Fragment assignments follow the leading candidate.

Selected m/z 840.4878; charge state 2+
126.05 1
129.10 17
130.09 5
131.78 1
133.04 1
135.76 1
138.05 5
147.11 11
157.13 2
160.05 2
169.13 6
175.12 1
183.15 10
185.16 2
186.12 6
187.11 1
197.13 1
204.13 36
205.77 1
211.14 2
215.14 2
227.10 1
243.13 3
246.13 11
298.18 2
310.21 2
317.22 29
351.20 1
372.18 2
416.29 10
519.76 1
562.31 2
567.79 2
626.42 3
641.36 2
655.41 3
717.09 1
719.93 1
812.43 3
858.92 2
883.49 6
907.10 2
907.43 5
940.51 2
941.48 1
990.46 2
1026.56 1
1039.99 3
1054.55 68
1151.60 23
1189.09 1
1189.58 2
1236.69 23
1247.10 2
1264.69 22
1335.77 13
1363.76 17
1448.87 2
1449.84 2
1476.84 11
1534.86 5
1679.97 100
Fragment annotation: 147.11: y1+, 204.13: y2+, 317.22: y3+, 416.29: y4+, 626.42: y6+, 243.13: b2+, 372.18: b3+, 641.36: b5+, 883.49: b7+, 940.51: b8+, 1054.55: b9+, 1151.60: b10+, 1264.69: b11+, 1363.76: b12+, 1476.84: b13+, 129.10: y1-H2O+, 130.09: y1-NH3+, 186.12: y2-H2O+, 187.11: y2-NH3+, 567.79: b10-NH3++, 215.14: a2+, 1026.56: a9+, 1236.69: a11+, 1335.77: a12+, 1679.97: precursor+, 183.15: int PI-CO, 211.14: int PI, 310.21: int PIV
Best match: IEEIRLEGNPIVLGK 0.99
Elemental formula: C75H130N20O23; Precursor error: -0.4 ppm; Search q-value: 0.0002; Measured neutral mass: 1678.961 Da

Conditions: The sample was obtained from Homo sapiens. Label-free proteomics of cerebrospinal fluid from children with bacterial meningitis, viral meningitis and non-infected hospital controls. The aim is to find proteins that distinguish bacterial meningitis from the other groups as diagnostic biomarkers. The sample: material: cerebrospinal fluid. For digestion, trypsin was used. MS/MS acquired on Q Exactive. Peaks come from MaxQuant's processed lists, in which most multiply charged fragments are given as 1+.